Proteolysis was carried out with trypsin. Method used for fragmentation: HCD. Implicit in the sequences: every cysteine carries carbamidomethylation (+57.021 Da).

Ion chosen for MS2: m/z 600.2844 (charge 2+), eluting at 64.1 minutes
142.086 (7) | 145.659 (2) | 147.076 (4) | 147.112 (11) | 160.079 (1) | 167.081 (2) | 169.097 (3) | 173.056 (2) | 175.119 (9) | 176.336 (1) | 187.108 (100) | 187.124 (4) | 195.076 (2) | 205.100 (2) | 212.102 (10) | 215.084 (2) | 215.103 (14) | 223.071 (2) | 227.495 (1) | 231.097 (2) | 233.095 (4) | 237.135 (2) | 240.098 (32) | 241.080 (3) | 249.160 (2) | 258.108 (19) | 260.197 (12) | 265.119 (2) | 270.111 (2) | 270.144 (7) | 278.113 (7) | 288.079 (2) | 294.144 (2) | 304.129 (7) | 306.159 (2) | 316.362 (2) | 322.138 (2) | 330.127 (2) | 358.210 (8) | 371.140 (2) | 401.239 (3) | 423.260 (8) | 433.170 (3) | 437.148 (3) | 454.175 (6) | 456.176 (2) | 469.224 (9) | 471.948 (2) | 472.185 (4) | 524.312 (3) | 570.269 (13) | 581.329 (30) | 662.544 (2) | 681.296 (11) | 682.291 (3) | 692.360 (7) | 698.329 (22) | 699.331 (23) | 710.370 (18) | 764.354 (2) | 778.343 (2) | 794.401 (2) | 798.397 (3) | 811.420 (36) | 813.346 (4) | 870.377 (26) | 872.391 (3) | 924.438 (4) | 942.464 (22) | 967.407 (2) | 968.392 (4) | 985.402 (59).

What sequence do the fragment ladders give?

The precursor ion (m/z 600.2844, charge 2+) has a neutral mass of 1198.554 Da.

y ladder, read from the C-terminal end, beginning with water plus a proton (19.018):
y1 147.112: +128.094 = K
y2 260.197: +113.085 = L/I
y3 423.260: +163.063 = Y
y4 524.312: +101.052 = T
y5 581.329: +57.017 = G
y6 710.370: +129.041 = E
y7 811.420: +101.050 = T
y8 942.464: +131.044 = M
Going from the last y ion to the whole peptide (MH+): 257.10 = a gap consistent with A + W, or C(+57.02) + P, or E + Q

Reading, N- to C-terminus: [257.10 Da]MTEGTYLK (unresolved stretches are given as masses). L = Leu or Ile.

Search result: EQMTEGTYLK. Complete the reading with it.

257.10 Da is EQ, whose residues add up to 257.101.
The whole peptide comes to 1198.554 Da, against 1198.554 measured.

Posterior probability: 0.99
Identified fragments:
147.112 y1+
260.197 y2+
423.260 y3+
524.312 y4+
581.329 y5+
710.370 y6+
811.420 y7+
942.464 y8+
258.108 b2+
692.360 y6-H2O+
240.098 b2-H2O+
241.080 b2-NH3+
371.140 b3-H2O+
472.185 b4-H2O+
304.129 internal GTY-H2O
322.138 internal GTY
Probably co-isolated: DVDGDQTYMR (2+, m/z 600.25): y1+ 175.119, b2+ 215.103, y2+ 306.159, b3+ 330.127, y3+ 469.224, y4+ 570.269, y5+ 698.329, y7+ 870.377, y8+ 985.402